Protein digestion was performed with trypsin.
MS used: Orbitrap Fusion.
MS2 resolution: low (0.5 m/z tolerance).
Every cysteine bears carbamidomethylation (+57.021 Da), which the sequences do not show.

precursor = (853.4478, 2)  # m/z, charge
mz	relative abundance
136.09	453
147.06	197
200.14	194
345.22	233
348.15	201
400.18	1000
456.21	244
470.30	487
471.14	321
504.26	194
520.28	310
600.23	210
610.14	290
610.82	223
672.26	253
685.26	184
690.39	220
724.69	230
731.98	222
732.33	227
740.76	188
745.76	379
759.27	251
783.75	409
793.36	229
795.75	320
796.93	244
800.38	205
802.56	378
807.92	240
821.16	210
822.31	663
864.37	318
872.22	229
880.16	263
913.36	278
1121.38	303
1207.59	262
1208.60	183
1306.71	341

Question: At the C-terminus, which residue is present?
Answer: K, lysine.

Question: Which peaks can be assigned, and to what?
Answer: 147.06 -> y1, 345.22 -> y3, 793.36 -> y7, 864.37 -> y8, 1207.59 -> y11, 1306.71 -> y12, 400.18 -> b3, 913.36 -> b8, 610.14 -> b5-H2O, 600.23 -> a5, 1208.60 -> y11 isotope

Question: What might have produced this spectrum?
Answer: YVHVETLAGNNYVVK
Estimated confidence: 99%

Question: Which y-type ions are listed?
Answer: y1, y3, y7, y8, y11 and y12.

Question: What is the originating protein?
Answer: (2Fe-2S) ferredoxin domain-containing protein (Tery_4280, Q10WU7), residues 29 to 43.

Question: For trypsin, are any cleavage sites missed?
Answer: No missed sites.